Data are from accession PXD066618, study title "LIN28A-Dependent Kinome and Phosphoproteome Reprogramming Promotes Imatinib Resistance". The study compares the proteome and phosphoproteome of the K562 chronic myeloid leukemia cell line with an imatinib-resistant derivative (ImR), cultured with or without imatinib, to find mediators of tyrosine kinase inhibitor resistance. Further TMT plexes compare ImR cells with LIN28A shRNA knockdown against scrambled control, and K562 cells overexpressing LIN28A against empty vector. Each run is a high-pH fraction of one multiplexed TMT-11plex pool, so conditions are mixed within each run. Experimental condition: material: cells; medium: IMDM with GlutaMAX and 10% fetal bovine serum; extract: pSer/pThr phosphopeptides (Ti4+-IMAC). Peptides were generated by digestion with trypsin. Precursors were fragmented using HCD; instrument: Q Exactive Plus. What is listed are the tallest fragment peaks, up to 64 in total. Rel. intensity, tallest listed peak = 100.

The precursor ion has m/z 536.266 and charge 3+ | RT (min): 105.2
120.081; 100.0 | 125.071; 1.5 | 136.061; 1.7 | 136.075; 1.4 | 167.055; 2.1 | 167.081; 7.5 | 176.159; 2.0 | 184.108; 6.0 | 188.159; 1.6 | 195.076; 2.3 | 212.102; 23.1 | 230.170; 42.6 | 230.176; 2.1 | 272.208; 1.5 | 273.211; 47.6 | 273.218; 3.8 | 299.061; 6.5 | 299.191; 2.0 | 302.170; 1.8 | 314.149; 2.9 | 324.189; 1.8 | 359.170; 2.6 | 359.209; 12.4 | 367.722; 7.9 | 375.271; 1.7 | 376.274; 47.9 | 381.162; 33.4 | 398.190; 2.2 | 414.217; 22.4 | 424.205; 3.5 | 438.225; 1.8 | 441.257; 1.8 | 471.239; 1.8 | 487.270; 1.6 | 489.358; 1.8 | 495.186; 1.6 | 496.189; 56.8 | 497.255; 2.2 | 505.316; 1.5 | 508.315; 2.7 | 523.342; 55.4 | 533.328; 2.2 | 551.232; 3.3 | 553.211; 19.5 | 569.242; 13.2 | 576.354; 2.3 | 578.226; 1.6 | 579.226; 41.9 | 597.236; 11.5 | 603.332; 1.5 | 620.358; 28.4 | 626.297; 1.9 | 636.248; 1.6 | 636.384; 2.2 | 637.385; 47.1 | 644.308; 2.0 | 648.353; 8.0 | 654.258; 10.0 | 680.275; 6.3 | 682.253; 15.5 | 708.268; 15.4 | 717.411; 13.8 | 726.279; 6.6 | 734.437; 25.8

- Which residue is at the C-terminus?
  K (lysine).

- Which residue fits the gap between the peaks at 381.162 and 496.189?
  The gap amounts to 115.027; the matching residue is aspartate (D) at residue mass 115.027.

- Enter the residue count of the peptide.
  The peptide has 9 residues.

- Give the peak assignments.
  376.274 [y1] | 523.342 [y2] | 637.385 [y3] | 734.437 [y4] | 367.722 [y4²⁺] | 441.257 [y5²⁺] | 381.162 [b1] | 496.189 [b2] | 597.236 [b3] | 726.279 [b4] | 620.358 [y3-NH3] | 717.411 [y4-NH3] | 359.209 [y4-NH3²⁺] | 579.226 [b3-H2O] | 708.268 [b4-H2O] | 569.242 [a3] | 184.108 [internal-PN-CO] | 212.102 [internal-PN] | 359.170 [internal-FPN] | 120.081 [imm(F)] | 230.170 [tag ion]

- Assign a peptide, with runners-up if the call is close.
  [TMT6plex]-C[Trioxidation]DTEFPNFK[TMT6plex] (high, 90%)

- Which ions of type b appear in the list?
  b1, b2, b3 and b4.